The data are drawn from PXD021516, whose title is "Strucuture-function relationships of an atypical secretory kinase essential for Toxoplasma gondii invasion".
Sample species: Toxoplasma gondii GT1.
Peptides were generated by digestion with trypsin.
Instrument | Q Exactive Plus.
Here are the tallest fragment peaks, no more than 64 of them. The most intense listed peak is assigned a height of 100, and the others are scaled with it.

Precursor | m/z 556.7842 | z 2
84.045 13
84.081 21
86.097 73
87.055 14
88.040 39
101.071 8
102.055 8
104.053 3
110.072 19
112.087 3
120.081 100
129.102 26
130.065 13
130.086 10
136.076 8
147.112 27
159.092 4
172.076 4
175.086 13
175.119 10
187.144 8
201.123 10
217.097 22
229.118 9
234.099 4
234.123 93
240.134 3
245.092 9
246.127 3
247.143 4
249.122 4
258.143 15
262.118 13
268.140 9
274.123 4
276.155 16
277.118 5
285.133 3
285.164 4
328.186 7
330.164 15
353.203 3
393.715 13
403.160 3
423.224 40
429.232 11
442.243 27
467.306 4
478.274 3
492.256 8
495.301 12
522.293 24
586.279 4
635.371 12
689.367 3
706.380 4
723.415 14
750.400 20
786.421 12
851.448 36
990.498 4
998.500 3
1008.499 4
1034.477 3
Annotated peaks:
  84.045 immonium E-18
  84.081 immonium K-17
  86.097 immonium L/I
  87.055 a(1)
  88.040 immonium D
  102.055 immonium E
  120.081 immonium F
  129.102 y(1)-18
  130.086 y(1)-17
  147.112 y(1)
  201.123 internal DI-28
  229.118 internal DI
  234.123 a(2)
  245.092 b(2)-17
  247.143 internal VF
  249.122 internal FT
  258.143 y(2)-18
  262.118 b(2)
  276.155 y(2)
  277.118 internal FE
  328.186 internal DIV
  330.164 internal TDI
  423.224 y(3)
  429.232 internal TDIV
  522.293 y(4)
  635.371 y(5)
  750.400 y(6)
  851.448 y(7)
ID: NFTDIVFEK, probability 99%
Molecular formula: C52H77N11O16
Precursor error: -1.0 ppm
Explained intensity: 71%
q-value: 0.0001
Protein: Myosin-D (Q9XYF6)
Protein positions: 495-503
Protein's organism: Toxoplasma gondii